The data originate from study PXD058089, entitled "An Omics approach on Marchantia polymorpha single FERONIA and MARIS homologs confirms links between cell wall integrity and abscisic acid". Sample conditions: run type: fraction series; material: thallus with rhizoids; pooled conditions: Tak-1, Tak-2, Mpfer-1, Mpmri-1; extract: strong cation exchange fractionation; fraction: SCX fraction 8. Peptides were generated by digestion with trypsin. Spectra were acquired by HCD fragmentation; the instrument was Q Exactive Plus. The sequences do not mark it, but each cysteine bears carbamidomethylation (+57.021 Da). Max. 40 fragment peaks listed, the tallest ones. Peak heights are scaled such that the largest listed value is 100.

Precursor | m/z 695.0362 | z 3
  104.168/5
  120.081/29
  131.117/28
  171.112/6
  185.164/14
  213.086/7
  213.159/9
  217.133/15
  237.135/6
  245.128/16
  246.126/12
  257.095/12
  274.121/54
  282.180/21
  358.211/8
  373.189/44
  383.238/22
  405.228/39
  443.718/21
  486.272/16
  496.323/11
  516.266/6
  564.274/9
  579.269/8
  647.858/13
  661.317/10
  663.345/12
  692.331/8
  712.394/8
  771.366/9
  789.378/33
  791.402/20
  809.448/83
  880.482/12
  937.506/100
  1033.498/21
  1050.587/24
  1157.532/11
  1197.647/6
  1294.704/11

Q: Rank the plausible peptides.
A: LCVISTDPFIGAPSEIHVK [99%]

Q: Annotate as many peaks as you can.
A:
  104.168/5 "?"
  120.081/29 "immonium F"
  131.117/28 "?"
  171.112/6 "internal IG"
  185.164/14 "internal VI-CO"
  213.086/7 "internal DP"
  213.159/9 "internal VI"
  217.133/15 "internal PF-CO"
  237.135/6 "internal HV"
  245.128/16 "internal PF"
  246.126/12 "a2"
  257.095/12 "?"
  274.121/54 "b2"
  282.180/21 "?"
  358.211/8 "internal PFI"
  373.189/44 "b3"
  383.238/22 "y3"
  405.228/39 "y7++"
  443.718/21 "?"
  486.272/16 "b4"
  496.323/11 "y4"
  516.266/6 "?"
  564.274/9 "internal PSEIH"
  579.269/8 "?"
  647.858/13 "y12++"
  661.317/10 "?"
  663.345/12 "internal PSEIHV"
  692.331/8 "?"
  712.394/8 "y6"
  771.366/9 "b7-H2O"
  789.378/33 "b7"
  791.402/20 "?"
  809.448/83 "y7"
  880.482/12 "y8"
  937.506/100 "y9"
  1033.498/21 "b9"
  1050.587/24 "y10"
  1157.532/11 "?"
  1197.647/6 "y11"
  1294.704/11 "y12"

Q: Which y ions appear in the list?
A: y3, y4, y6, y7, y8, y9, y10, y11 and y12.